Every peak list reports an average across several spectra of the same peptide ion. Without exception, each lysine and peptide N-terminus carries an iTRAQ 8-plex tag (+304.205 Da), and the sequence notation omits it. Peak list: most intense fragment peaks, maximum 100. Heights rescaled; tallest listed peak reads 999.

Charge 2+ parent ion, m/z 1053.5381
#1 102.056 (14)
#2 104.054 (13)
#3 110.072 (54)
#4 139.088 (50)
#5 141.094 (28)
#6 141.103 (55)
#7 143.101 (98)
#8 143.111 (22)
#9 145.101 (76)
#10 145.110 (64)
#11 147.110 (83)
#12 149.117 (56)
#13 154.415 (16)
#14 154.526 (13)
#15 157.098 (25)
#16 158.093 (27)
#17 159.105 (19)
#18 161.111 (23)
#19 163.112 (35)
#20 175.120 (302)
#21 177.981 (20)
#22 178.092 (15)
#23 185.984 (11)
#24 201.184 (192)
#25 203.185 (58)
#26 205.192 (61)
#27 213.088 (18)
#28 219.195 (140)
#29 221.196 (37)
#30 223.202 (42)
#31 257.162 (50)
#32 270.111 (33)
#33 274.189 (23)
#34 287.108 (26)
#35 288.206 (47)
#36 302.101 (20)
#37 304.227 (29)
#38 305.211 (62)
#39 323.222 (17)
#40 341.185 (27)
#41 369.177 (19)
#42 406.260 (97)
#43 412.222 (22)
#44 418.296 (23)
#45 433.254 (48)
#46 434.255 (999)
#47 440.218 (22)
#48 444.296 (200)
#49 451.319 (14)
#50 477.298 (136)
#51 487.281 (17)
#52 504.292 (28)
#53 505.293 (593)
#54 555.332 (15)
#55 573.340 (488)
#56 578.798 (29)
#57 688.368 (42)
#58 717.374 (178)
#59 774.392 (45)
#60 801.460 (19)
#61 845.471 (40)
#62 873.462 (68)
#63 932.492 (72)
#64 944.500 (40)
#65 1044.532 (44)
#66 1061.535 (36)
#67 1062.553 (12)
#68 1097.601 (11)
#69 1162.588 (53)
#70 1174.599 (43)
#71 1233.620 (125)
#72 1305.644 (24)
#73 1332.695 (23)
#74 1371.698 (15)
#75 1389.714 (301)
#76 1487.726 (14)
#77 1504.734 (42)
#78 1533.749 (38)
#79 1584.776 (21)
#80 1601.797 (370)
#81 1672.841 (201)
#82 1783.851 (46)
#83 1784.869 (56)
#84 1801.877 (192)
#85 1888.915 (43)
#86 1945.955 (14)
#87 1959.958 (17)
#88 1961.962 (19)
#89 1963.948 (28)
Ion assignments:
102.06 immonium E
104.05 immonium M
157.10 GV internal
158.09 y1-NH3
175.12 y1
213.09 PD internal
257.16 y2-NH3
270.11 PDG internal
274.19 y2
302.10 DEG internal
305.21 cleaved tag
369.18 PDGV internal
406.26 a1
434.26 b1
440.22 PDGVA internal
444.30 y4
477.30 a2
487.28 b2-H2O
505.29 b2
555.33 y5-H2O
573.34 y5
688.37 y6
717.37 b4
774.39 b5
801.46 y7
845.47 a6
873.46 b6
932.49 y8
944.50 b7
1044.53 precursor-H2O++
1061.54 y9
1062.55 y9 isotope
1162.59 y10
1174.60 b9
1233.62 y11
1305.64 b10
1332.70 y12
1371.70 y13-H2O
1389.71 y13
1487.73 y14-NH3
1504.73 y14
1533.75 b12
1584.78 y15-NH3
1601.80 y15
1672.84 y16
Putative peptide: EAPDGVATEMLDEGLVR
Match probability: 99%
Close rivals: -
Mods: only the fixed ones | Chemical formula: C82[13C]7H148N23[15N]O32S | Cleavages seen: 15 of 16 | Order taken from the database: G14-L15

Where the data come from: Sample organism: Escherichia coli. For these spectra the fragmentation method was HCD.